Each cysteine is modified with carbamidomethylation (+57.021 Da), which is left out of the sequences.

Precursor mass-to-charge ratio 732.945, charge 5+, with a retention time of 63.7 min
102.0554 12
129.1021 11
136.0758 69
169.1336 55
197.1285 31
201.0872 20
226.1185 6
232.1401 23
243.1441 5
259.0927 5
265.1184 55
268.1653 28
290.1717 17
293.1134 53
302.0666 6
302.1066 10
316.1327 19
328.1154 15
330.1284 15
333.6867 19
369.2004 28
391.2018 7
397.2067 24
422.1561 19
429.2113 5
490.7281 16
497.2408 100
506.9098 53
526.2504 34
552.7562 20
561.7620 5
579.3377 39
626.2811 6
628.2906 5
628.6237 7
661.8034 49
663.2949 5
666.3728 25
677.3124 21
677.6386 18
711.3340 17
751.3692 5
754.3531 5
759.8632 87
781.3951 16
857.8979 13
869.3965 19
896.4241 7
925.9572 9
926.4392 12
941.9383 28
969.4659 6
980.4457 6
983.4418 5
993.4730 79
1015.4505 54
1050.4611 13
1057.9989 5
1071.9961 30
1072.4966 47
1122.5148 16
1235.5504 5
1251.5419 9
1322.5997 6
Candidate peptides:
- YEEMNKPSAPLTSHEPAM[+15.9949]IPVAEEPDDSPIHGR (99%)
Modified residues: oxidation on M18
Chemical formula: C157H242N42O55S2
Monoisotopic mass: 3659.6872 Da
Explained intensity: 89%
Bonds covered: 18 of 32
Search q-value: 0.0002
Interpreted peaks:
102.0554 12 imm. E
129.1021 11 none
136.0758 69 imm. Y
169.1336 55 int. PV-CO
197.1285 31 int. PV
201.0872 20 int. AE
226.1185 6 none
232.1401 23 y2
243.1441 5 int. NK
259.0927 5 int. EE
265.1184 55 a2
268.1653 28 int. PVA
290.1717 17 y5^2+
293.1134 53 b2
302.0666 6 none
302.1066 10 none
316.1327 19 int. PAM[+15.9949]
328.1154 15 int. PDD
330.1284 15 int. AEE
333.6867 19 y6^2+
369.2004 28 y3
391.2018 7 y7^2+
397.2067 24 int. PVAE
422.1561 19 b3
429.2113 5 none
490.7281 16 none
497.2408 100 y9^2+
506.9098 53 y14^3+
526.2504 34 int. PVAEE
552.7562 20 y10-H2O^2+
561.7620 5 y10^2+
579.3377 39 y5
626.2811 6 y11^2+
628.2906 5 b17^3+
628.6237 7 b17^3+ 13C
661.8034 49 y12^2+
663.2949 5 none
666.3728 25 y6
677.3124 21 b18^3+
677.6386 18 none
711.3340 17 y13^2+
751.3692 5 none
754.3531 5 none
759.8632 87 y14^2+
781.3951 16 y7
857.8979 13 b15^2+
869.3965 19 none
896.4241 7 y8
925.9572 9 none
926.4392 12 none
941.9383 28 b17^2+
969.4659 6 none
980.4457 6 none
983.4418 5 none
993.4730 79 y9
1015.4505 54 b18^2+
1050.4611 13 b9
1057.9989 5 none
1071.9961 30 b19^2+
1072.4966 47 b19^2+ 13C
1122.5148 16 y10
1235.5504 5 none
1251.5419 9 none
1322.5997 6 y12

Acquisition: The sample under study is from Arabidopsis thaliana. Sample conditions: strain: Columbia-0; genotype: wild type. Proteolysis: trypsin. MS2 spectra: HCD, acquired on Q Exactive HF.